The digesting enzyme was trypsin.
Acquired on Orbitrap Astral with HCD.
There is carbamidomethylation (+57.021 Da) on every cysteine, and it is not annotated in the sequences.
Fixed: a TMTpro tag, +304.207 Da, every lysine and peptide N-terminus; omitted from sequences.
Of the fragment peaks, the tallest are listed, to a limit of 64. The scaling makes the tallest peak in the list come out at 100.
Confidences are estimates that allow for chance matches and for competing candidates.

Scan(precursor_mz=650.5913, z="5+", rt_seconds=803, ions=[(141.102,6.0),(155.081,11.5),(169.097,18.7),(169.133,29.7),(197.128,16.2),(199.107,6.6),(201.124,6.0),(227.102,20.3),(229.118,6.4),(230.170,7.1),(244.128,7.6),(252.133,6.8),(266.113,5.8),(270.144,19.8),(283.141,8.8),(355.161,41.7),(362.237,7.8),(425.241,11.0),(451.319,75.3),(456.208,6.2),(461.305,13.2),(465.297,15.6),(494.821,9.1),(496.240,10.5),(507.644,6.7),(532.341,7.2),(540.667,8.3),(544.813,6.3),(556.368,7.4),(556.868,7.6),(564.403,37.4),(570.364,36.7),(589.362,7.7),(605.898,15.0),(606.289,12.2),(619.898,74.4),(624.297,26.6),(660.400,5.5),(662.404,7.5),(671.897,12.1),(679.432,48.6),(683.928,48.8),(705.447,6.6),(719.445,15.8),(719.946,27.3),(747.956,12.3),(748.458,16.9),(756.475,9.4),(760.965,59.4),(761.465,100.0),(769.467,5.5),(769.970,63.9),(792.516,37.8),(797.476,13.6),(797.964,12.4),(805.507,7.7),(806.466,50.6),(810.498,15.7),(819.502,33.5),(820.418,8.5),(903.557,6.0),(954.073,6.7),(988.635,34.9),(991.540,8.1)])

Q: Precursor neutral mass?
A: 3247.920 Da, the result of (m/z minus 1.00728) times 5.

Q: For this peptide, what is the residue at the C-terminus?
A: Lysine, K.

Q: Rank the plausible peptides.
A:
1) GVAGALRPLVQATVPATPEQPVLDLK, probability 99%

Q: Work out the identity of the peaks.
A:
* 451.319 = y1
* 564.403 = y2
* 679.432 = y3
* 792.516 = y4
* 988.635 = y6
* 494.821 = y6^2+
* 671.897 = y9^2+
* 806.466 = y12^2+
* 362.237 = b1
* 461.305 = b2
* 532.341 = b3
* 589.362 = b4
* 660.400 = b5
* 465.297 = b7^2+
* 570.364 = b9^2+
* 619.898 = b10^2+
* 683.928 = b11^2+
* 719.445 = b12^2+
* 769.970 = b13^2+
* 819.502 = b14^2+
* 903.557 = b16^2+
* 954.073 = b17^2+
* 662.404 = y3-NH3
* 760.965 = b13-H2O^2+
* 810.498 = b14-H2O^2+
* 141.102 = internal PA-CO
* 169.097 = internal PA
* 169.133 = internal VP-CO
* 197.128 = internal VP
* 199.107 = internal TP
* 201.124 = internal TV
* 227.102 = internal PE
* 229.118 = internal LD
* 252.133 = internal PAT-H2O
* 270.144 = internal PAT
* 355.161 = internal PEQ
* 425.241 = internal PVLD
* 456.208 = internal TPEQ
* 496.240 = internal PATPE
* 624.297 = internal PATPEQ
* 719.946 = b12^2+ 13C
* 761.465 = b13-H2O^2+ 13C

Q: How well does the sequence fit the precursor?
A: Against the calculated m/z of 650.5903, the error is +1.5 ppm.

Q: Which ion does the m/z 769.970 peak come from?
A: The signal at m/z 769.970 is annotated b13^2+: the first 13 residues (GVAGALRPLVQAT), charge 2+.